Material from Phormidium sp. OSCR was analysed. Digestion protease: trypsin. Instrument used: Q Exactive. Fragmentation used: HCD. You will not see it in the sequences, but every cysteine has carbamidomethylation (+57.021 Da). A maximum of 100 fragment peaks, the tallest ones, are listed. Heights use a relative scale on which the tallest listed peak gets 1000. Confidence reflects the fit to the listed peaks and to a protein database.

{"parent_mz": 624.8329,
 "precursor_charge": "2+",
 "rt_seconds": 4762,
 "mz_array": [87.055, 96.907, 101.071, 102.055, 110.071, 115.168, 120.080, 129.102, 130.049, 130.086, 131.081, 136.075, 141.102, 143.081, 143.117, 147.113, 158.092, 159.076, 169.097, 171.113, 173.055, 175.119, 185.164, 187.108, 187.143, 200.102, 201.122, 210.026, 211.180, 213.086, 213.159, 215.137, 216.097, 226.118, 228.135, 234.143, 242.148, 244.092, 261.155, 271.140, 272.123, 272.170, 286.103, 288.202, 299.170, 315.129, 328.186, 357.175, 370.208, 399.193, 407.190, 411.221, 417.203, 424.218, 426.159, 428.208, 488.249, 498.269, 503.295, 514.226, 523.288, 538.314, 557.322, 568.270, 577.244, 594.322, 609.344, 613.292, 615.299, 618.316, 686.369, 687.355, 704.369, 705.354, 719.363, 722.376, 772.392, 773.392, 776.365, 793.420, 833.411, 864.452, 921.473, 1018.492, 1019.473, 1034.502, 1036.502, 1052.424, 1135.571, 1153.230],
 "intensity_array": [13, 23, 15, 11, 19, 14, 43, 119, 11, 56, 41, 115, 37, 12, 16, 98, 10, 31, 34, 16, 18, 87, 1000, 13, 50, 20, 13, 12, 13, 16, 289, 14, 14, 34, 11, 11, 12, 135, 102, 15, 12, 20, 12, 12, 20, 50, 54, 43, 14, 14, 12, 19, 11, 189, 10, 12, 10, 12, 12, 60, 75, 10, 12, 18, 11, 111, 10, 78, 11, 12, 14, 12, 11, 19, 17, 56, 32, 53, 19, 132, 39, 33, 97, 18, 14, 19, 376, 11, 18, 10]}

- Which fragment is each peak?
  147.113	y1
261.155	y2
424.218	y3
523.288	y4
594.322	y5
722.376	y6
793.420	y7
864.452	y8
921.473	y9
1036.502	y10
1135.571	y11
213.159	b2
328.186	b3
129.102	y1-18
130.086	y1-17
407.190	y3-17
705.354	y6-17
1018.492	y10-18
1019.473	y10-17
185.164	a2
143.081	int. AA
143.117	int. AV-28
171.113	int. AV
173.055	int. DG
200.102	int. AQ
244.092	int. DGA
271.140	int. AAQ
272.123	int. VDG
299.170	int. QAV
315.129	int. DGAA
370.208	int. AQAV
87.055	N immonium
101.071	Q immonium
136.075	Y immonium

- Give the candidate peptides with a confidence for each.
  LVDGAAQAVYNK
Posterior probability: 0.99
Runners-up: n/a

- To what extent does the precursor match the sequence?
  With a calculated m/z of 624.8328, the error comes to +0.2 ppm.

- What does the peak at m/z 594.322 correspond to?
  The signal at m/z 594.322 corresponds to y5, namely the last 5 residues (AVYNK), charge 1+.